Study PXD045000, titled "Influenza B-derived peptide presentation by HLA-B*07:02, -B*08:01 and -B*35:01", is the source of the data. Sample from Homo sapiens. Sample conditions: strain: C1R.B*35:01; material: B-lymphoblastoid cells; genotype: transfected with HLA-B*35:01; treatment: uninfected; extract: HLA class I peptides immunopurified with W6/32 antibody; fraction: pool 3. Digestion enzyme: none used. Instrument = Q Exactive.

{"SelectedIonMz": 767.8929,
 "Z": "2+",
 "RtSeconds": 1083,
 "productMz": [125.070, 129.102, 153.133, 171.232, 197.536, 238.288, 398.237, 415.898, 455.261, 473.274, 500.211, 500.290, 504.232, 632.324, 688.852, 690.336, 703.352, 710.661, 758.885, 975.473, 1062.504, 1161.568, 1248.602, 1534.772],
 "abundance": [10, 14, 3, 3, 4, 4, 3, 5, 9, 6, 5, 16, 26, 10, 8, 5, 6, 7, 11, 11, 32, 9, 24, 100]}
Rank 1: ASKSVSNGTAKPATSE (confidence 0.99)
Molecular formula: C62H107N19O26
Mass error: +5.1 ppm
Backbone bonds with an ion: 8 of 15
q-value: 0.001
Protein: Transmembrane protein 87B (TMEM87B, Q96K49)
Position in protein: 491-506
Organism: Homo sapiens
Neutral mass: 1533.771 Da
Fragment matches:
504.23: y(5)
632.32: y(6)
703.35: y(7)
975.47: y(10)
1062.50: y(11)
1161.57: y(12)
1248.60: y(13)
688.85: y(14)++
473.27: b(5)
455.26: b(5)-H2O
758.89: prec-H2O++
1534.77: prec
398.24: internal TAKP